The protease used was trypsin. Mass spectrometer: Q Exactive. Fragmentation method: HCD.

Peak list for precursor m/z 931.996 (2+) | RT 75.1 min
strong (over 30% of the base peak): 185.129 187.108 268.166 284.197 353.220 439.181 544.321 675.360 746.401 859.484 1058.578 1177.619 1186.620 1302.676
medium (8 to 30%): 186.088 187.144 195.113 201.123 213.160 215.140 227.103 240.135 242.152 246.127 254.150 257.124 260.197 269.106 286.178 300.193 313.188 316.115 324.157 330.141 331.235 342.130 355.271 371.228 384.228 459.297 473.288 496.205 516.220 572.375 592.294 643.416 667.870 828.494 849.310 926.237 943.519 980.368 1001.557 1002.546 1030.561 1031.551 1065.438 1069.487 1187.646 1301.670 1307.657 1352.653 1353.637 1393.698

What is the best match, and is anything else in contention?
VSVLASEFSDGQALQALK - 0.99

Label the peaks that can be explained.
b2 187.108; int(GQA) 257.124; y2 260.197; b3-18 268.166; int(VLA) 284.197; b3 286.178; int(SVL) 300.193; int(QAL) 313.188; y3 331.235; int(SVLA) 371.228; y4 459.297; y5 572.375; y6 643.416; y8 828.494; y9 943.519; y10 1030.561; y11 1177.619; y13 1393.698

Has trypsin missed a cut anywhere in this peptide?
None.

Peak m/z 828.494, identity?
Identity of m/z 828.494: y8 - the last 8 residues (GQALQALK), charge 1+.

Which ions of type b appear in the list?
b2 and b3.